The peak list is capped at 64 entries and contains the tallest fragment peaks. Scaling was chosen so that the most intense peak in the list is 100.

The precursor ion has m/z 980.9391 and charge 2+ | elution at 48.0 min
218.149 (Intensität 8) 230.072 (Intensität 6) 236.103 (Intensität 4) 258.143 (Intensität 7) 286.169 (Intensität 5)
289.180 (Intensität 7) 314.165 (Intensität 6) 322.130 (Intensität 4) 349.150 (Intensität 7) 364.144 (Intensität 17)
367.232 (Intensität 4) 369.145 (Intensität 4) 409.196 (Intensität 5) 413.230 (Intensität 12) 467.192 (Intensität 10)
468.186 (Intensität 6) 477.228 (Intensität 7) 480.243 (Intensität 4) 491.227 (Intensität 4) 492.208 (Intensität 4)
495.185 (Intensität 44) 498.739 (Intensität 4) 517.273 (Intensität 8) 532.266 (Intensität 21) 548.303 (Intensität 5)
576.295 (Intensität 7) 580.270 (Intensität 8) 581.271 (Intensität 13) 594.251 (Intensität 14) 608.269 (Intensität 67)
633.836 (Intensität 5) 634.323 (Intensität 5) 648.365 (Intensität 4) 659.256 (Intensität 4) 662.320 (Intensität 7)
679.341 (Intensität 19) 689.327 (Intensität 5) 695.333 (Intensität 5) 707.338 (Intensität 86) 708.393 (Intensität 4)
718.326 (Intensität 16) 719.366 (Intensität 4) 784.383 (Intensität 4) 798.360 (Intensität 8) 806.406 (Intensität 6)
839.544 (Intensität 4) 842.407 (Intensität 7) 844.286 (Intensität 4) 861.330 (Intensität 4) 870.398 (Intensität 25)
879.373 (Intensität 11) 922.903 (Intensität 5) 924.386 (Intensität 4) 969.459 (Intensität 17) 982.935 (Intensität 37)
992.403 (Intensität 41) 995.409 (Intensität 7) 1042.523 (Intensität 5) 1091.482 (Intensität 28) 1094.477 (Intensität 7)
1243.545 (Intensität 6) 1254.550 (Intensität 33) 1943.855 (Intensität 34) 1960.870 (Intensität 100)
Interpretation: MYAELVYVNC[Carbamidomethyl]GEGADAAK
Confidence in the match: 99%
Mods: carbamidomethylation on C10
Precursor error: -3.6 ppm
Cleavages seen: 10 of 17
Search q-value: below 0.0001
Neutral mass: 1959.864 Da
Stretches of unproven order: M1-A3, N9-C10, G11-E12, G13-D15, A17-K18
Assigned peaks: 218.149 (y2) | 289.180 (y3) | 314.165 (int AEL) | 364.144 (int YAE) | 467.192 (a4) | 477.228 (int YAEL) | 495.185 (b4) | 532.266 (y6) | 580.270 (a5) | 608.269 (b5) | 679.341 (a6) | 689.327 (b6-H2O) | 707.338 (b6) | 718.326 (y8) | 798.360 (y15++) | 842.407 (a7) | 861.330 (y9-NH3) | 870.398 (b7) | 969.459 (b8) | 992.403 (y10) | 1091.482 (y11) | 1243.545 (b10) | 1254.550 (y12) | 1960.870 (parent)

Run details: The enzyme used for digestion was trypsin.